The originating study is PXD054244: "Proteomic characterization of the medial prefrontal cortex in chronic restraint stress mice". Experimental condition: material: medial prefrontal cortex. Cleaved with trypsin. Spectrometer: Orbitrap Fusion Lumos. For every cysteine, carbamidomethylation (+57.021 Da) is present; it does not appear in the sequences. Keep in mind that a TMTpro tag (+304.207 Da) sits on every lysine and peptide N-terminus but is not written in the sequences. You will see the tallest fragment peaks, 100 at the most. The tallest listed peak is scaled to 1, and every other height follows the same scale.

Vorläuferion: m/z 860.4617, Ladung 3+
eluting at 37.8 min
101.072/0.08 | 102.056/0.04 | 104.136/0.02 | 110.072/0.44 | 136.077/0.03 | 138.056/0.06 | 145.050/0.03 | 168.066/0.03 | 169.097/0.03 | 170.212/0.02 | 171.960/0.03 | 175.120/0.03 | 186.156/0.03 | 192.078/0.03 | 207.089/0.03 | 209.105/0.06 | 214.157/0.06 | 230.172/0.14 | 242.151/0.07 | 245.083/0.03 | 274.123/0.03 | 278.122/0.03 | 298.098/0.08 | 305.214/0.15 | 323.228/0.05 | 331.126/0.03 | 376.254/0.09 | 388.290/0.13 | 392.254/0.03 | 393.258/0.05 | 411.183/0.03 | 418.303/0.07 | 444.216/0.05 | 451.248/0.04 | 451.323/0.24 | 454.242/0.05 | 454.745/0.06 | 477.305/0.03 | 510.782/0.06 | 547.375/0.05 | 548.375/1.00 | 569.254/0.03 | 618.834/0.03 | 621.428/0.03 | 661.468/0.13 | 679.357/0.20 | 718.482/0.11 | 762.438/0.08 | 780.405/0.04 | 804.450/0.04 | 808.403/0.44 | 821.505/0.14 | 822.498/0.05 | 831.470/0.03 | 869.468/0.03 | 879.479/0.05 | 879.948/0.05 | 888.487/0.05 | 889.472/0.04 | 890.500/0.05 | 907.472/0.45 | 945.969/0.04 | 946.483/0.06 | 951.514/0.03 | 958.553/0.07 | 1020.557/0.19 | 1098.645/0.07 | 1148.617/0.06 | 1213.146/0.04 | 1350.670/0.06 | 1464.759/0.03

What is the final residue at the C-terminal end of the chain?
Lysine, K.

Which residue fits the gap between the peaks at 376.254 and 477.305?
A difference of 101.051 is observed; it matches threonine (T), residue mass 101.048.

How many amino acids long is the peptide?
The peptide has 18 residues.

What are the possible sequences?
ATSDEVLQSDLSAHCIPK, confident

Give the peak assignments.
y2 (548.38) | b6 (907.47) | immonium H (110.07) | b5 (808.40) | y1 (451.32) | b4 (679.36) | b7 (1020.56) | whole tag (305.21) | y3 (661.47) | b1 (376.25) | int. HC (298.10) | immonium Q (101.07) | int. LQ (242.15) | y5 (958.55) | b10 (1350.67) | int. LQ-CO (214.16) | b8 (1148.62) | int. AH (209.11) | a6 (879.48) | b14 2+ (879.95) | y11 2+ (780.41) | immonium E (102.06) | b6-H2O (889.47) | int. HCI (411.18) | b2 (477.31) | int. QSD (331.13) | int. CI (274.12)

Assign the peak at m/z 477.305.
The ion at m/z 477.305 is b2, corresponding to the first 2 residues (AT), charge 1+.

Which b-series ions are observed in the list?
b1, b2, b4, b5, b6, b7, b8, b10 and b14.

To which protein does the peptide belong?
Protein phosphatase 1E (Ppm1e, Q80TL0), residues 165 to 182.